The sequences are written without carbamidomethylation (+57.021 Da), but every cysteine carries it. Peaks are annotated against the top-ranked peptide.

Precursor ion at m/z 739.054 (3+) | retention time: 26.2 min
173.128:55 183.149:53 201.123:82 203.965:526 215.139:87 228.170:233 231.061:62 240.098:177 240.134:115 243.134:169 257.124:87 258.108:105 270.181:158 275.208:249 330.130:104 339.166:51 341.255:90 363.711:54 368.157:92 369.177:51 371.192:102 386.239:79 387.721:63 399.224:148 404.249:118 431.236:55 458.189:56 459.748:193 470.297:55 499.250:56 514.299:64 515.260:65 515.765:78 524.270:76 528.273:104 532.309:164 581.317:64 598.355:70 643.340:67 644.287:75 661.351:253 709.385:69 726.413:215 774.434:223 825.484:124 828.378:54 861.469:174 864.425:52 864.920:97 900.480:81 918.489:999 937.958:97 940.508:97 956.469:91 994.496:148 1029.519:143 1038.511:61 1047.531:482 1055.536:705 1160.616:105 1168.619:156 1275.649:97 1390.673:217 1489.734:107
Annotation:
173.128: internal SL-CO
201.123: internal SL
215.139: internal LE-CO
228.170: b(2)
231.061: internal DD
240.098: internal EQ-H2O
243.134: internal LE
257.124: internal QQ
258.108: internal EQ
275.208: y(2)
330.130: internal VDD
341.255: b(3)
363.711: b(6)++
371.192: internal LEQ
386.239: y(3)-H2O
387.721: y(6)++
404.249: y(3)
431.236: y(7)++
458.189: internal QVDD
459.748: y(8)++
470.297: b(4)
499.250: internal LEQQ
514.299: y(4)-H2O
515.260: y(9)-H2O++
515.765: y(9)-H2O++ 13C
524.270: y(9)++
528.273: b(9)++
532.309: y(4)
598.355: b(5)
643.340: y(5)-H2O
661.351: y(5)
709.385: b(6)-NH3
726.413: b(6)
774.434: y(6)
825.484: b(7)
861.469: y(7)
864.425: y(15)-H2O++
864.920: y(15)-NH3++
900.480: y(8)-H2O
918.489: y(8)
937.958: y(16)++
940.508: b(8)
994.496: y(17)++
1029.519: y(9)-H2O
1038.511: b(9)-NH3
1047.531: y(9)
1055.536: b(9)
1160.616: y(10)
1168.619: b(10)
1275.649: y(11)
1390.673: y(12)
1489.734: y(13)
Proposed peptide: VKLEQQVDDLEGSLEQEKK (high)
PTMs: none | Chemical formula: C94H159N25O36 | Measured neutral mass: 2214.140 Da | Order not shown by the fragments: V1-K2

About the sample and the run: Sample origin: Mus musculus. Sample details: treatment: IgG control pull-down. Digestion was done with trypsin. The measurements used Q Exactive as the mass spectrometer and HCD for fragmentation.